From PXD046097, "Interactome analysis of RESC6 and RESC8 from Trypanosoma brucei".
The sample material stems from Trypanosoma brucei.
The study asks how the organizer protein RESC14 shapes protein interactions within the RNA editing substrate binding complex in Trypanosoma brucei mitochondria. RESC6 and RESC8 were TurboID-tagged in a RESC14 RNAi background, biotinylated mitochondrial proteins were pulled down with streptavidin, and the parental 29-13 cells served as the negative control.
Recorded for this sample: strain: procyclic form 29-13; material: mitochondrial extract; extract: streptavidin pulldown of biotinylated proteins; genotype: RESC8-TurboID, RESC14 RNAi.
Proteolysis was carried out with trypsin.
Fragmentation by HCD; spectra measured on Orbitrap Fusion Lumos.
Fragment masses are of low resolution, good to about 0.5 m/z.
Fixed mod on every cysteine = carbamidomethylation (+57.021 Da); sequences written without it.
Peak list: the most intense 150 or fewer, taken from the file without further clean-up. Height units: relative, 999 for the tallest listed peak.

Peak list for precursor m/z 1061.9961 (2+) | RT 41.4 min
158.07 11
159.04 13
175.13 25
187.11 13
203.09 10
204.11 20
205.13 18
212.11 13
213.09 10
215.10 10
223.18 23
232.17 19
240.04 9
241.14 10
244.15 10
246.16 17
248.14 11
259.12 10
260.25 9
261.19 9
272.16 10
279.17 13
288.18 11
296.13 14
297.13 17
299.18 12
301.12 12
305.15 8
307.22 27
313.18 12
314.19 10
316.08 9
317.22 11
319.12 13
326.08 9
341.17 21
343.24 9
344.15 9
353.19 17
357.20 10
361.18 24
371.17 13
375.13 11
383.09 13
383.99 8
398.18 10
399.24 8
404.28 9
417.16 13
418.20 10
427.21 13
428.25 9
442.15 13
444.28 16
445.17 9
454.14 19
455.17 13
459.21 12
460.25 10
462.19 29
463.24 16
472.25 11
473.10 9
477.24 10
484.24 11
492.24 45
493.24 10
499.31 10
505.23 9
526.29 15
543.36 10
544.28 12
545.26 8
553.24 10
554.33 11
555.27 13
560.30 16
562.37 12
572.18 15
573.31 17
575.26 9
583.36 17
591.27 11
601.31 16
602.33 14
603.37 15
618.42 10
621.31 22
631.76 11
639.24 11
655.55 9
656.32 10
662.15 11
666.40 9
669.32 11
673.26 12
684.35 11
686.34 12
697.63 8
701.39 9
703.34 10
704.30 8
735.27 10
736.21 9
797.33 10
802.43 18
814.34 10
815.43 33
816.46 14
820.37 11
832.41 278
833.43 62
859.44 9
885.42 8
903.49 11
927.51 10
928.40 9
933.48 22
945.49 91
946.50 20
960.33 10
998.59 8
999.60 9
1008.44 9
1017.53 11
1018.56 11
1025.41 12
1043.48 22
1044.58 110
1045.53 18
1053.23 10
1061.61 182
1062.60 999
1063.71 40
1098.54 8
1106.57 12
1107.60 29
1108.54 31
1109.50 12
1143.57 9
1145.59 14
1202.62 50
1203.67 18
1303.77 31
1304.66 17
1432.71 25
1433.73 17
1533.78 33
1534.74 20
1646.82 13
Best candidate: GTASCLTETGTVLPNEGQCK (99%)
Formula: C85H143N25O34S2
Calculated monoisotopic mass: 2121.9671 Da
Matched intensity: 29%
Bonds covered: 15 of 19
Neutral mass: 2121.978 Da
Residues the ladder does not order: G1-T2, A3-S4, G17-Q18, C19-K20
Interpreted peaks:
mz,ion
159.04,b2
212.11,b3-H2O
299.18,b4-H2O
307.22,y2
317.22,b4
459.21,b5-H2O
477.24,b5
492.24,y4
493.24,y4 isotope
562.37,a6
621.31,y5
673.26,b7-H2O
735.27,y6
802.43,b8-H2O
820.37,b8
832.41,y7
833.43,y7 isotope
903.49,b9-H2O
927.51,y8-H2O
945.49,y8
946.50,y8 isotope
1044.58,y9
1045.53,y9 isotope
1145.59,y10
1202.62,y11
1203.67,y11 isotope
1303.77,y12
1304.66,y12 isotope
1432.71,y13
1433.73,y13 isotope
1533.78,y14
1534.74,y14 isotope
1646.82,y15